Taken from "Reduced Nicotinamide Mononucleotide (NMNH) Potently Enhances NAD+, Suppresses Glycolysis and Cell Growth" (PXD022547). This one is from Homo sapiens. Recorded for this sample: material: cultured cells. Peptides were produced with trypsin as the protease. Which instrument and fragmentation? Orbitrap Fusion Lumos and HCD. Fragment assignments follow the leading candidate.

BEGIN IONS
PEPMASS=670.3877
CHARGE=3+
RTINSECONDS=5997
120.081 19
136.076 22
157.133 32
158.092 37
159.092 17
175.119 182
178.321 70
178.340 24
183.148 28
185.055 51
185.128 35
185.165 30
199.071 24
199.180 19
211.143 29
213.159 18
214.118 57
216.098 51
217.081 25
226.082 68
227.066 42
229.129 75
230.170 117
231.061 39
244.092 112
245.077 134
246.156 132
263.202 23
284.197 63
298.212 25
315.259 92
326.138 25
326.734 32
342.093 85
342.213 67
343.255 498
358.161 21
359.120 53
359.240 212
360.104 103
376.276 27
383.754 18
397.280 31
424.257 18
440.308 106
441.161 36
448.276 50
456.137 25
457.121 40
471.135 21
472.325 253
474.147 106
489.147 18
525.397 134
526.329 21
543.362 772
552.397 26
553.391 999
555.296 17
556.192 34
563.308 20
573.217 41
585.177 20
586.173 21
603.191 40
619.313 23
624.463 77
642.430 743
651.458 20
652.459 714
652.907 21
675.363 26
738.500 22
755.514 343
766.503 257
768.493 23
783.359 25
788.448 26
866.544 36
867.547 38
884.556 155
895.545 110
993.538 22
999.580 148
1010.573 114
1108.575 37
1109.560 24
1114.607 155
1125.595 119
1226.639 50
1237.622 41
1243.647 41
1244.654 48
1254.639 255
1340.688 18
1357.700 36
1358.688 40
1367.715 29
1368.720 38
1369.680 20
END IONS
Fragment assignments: int. AI-CO (157.133), y1-NH3 (158.092), y1 (175.119), int. PI-CO (183.148), int. AI (185.128), int. IV-CO (185.165), int. PI (211.143), int. IV (213.159), int. VN (214.118), int. NE-CO (216.098), int. ED-CO (217.081), int. NE-H2O (226.082), int. ED-H2O (227.066), y2-NH3 (229.129), intact tag (230.170), int. DD (231.061), int. NE (244.092), int. ED (245.077), y2 (246.156), int. LVA (284.197), int. AII (298.212), a1 (315.259), int. EDD-H2O (342.093), y3-NH3 (342.213), b1 (343.255), int. DEL (358.161), int. NED (359.120), y3 (359.240), int. EDD (360.104), int. LVAI (397.280), int. PIVN (424.257), b2 (440.308), y4 (472.325), int. NEDD (474.147), int. EDDE (489.147), a3 (525.397), y5-NH3 (526.329), y5 (543.362), b3 (553.391), a4 (624.463), y6 (642.430), b4 (652.459), y7 (755.514), b5 (766.503), y8-H2O (866.544), a6 (867.547), y8 (884.556), b6 (895.545), b7-NH3 (993.538), y9 (999.580), b7 (1010.573), b8-NH3 (1108.575), y10 (1114.607), b8 (1125.595), a9 (1226.639), b9-NH3 (1237.622), y11 (1243.647), y11 iso1 (1244.654), b9 (1254.639), y12 (1357.700), b10 (1367.715), b10 iso1 (1368.720)
Sequence: [TMT6plex]-LPIVNEDDELVAIIAR, 99%
Modified residues: a TMT 6/10/11-plex tag on the N-terminus; Elemental formula: C87[13C]4H154N21[15N]O28; Mass error: +0.3 ppm; Share of listed intensity explained: 89%; Bond coverage: 15 of 15; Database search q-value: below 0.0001; Protein: Inosine-5'-monophosphate dehydrogenase 2 (IMPDH2, P12268)